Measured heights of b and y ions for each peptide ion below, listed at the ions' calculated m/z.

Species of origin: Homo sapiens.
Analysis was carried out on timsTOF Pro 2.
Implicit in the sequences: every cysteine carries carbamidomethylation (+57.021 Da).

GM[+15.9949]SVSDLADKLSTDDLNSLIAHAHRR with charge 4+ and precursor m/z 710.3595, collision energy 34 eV
292.096 45 b3
587.831 52 y10++
644.373 76 y11++
701.887 46 y12++
759.400 67 y13++
776.346 100 b15++
809.924 88 y14++
853.440 77 y15++
909.982 74 y16++
933.425 46 b18++
974.030 76 y17++
1031.543 68 y18++
1067.062 24 y19++

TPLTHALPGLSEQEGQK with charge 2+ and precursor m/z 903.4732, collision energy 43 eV
550.298 65 b5
589.294 70 y5
621.336 88 b6
718.337 74 y6
734.420 100 b7
805.369 83 y7
1001.578 47 b10
1072.527 70 y10
1185.611 61 y11
1217.652 58 b12
1256.648 51 y12

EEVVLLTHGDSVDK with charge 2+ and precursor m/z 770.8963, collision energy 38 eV
259.092 38 b2
262.140 71 y2
358.161 40 b3
448.240 46 y4
457.229 68 b4
570.313 100 b5
620.289 45 y6
683.397 63 b6
757.348 50 y7
784.445 45 b7
858.395 54 y8
971.479 33 y9
1084.563 30 y10
1183.632 37 y11
1279.653 58 b12
1394.680 16 b13

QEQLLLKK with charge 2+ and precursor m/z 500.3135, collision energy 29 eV
258.108 79 b2
275.208 77 y2
388.292 76 y3
499.251 67 b4
501.376 100 y4
614.460 53 y5
742.519 55 y6
871.561 71 y7

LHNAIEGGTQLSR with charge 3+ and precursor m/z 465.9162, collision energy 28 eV
251.150 47 b2
252.150 79 y4++
262.151 40 y2
359.696 81 y7++
365.193 22 b3
375.235 53 y3
436.230 100 b4
503.294 42 y4
549.314 51 b5
604.341 37 y5
661.363 46 y6
678.357 89 b6
718.384 35 y7
735.378 54 b7
792.400 30 b8
847.427 38 y8

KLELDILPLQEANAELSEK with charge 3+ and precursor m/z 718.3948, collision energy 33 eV
431.219 74 y8++
461.784 77 b8++
599.340 55 b5
605.314 84 y5
646.877 81 b11++
664.838 75 y12++
676.351 61 y6
712.424 81 b6
790.394 60 y7
825.508 33 b7
861.431 100 y8
922.561 71 b8
990.474 60 y9
1035.645 30 b9
1118.532 55 y10
1163.703 44 b10
1328.669 38 y12

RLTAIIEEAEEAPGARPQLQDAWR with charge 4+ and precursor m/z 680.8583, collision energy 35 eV
432.235 53 y3
463.769 100 b8++
555.361 38 b5
668.445 44 b6
697.868 45 y12++
733.387 45 y13++
788.405 47 y6
797.488 55 b7
797.908 56 y14++
926.531 48 b8
1013.516 50 y8
1126.610 25 b10
1255.653 61 b11

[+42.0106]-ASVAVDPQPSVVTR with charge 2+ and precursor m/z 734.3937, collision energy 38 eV
276.167 25 y2
300.155 58 b3
371.193 100 b4
375.235 44 y3
470.261 49 b5
585.288 37 b6
658.388 70 y6
786.447 50 y7
883.500 70 y8
998.527 60 y9
1097.595 76 y10
1168.632 45 y11

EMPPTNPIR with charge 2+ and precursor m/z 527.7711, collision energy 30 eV
261.090 47 b2
385.256 31 y3
499.299 46 y4
600.346 21 y5
697.399 100 y6
794.452 82 y7
925.492 19 y8

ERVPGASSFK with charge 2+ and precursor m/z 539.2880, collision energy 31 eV
286.151 62 b2
294.181 41 y2
539.282 86 y5
539.294 100 b5
693.357 39 y7
784.395 65 b8